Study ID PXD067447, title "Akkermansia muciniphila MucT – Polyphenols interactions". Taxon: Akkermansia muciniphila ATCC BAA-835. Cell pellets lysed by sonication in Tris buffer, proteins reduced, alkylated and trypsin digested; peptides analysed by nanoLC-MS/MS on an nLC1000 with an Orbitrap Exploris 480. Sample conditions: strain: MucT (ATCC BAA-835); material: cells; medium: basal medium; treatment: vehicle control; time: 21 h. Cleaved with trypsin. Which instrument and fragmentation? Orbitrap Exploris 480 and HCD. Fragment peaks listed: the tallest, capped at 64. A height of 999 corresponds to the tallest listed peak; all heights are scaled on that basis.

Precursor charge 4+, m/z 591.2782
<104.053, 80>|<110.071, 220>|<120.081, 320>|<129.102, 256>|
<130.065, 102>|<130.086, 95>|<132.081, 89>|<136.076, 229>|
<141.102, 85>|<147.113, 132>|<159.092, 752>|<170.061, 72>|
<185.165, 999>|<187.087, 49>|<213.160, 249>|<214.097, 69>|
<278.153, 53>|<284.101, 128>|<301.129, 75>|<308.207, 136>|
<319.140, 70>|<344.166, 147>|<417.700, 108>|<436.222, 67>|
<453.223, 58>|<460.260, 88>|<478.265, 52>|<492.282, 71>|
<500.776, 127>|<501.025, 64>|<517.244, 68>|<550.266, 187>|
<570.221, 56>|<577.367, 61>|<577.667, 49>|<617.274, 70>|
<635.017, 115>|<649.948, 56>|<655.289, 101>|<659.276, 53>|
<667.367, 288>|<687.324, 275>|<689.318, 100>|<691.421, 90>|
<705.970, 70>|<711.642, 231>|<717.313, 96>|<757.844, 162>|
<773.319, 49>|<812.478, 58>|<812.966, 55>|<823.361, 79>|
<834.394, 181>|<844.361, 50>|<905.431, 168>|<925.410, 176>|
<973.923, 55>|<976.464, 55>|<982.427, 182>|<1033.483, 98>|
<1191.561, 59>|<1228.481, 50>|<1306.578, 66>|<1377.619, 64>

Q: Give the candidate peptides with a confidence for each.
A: VIWNGFMHADGTGAAFHNGTMK
ID confidence: 99%

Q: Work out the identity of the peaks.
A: 104.053 -> imm(M), 110.071 -> imm(H), 120.081 -> imm(F), 129.102 -> y_1-H2O, 130.086 -> y_1-NH3, 147.113 -> y_1, 159.092 -> imm(W), 185.165 -> a_2, 213.160 -> b_2, 278.153 -> y_2, 301.129 -> int(WN), 319.140 -> int(NGF), 344.166 -> y_6²⁺, 417.700 -> y_7²⁺, 436.222 -> y_4, 453.223 -> y_8²⁺, 517.244 -> y_10²⁺, 550.266 -> y_5, 617.274 -> y_18³⁺, 655.289 -> y_19³⁺, 687.324 -> y_6, 689.318 -> y_14²⁺, 717.313 -> y_20³⁺, 757.844 -> y_15²⁺, 823.361 -> y_16²⁺, 834.394 -> y_7, 905.431 -> y_8, 925.410 -> y_18²⁺, 973.923 -> y_19-NH3²⁺, 976.464 -> y_9, 982.427 -> y_19²⁺, 1033.483 -> y_10, 1191.561 -> y_12, 1306.578 -> y_13, 1377.619 -> y_14

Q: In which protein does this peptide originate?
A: Putative lipoprotein (Amuc_2001, B2UP41), residues 339 to 360.

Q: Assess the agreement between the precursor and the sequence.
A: The expected m/z is 591.2768, making the error +2.3 ppm.

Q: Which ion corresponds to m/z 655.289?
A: The ion observed at m/z 655.289 is y_19³⁺. It represents the last 19 residues (NGFMHADGTGAAFHNGTMK), charge 3+.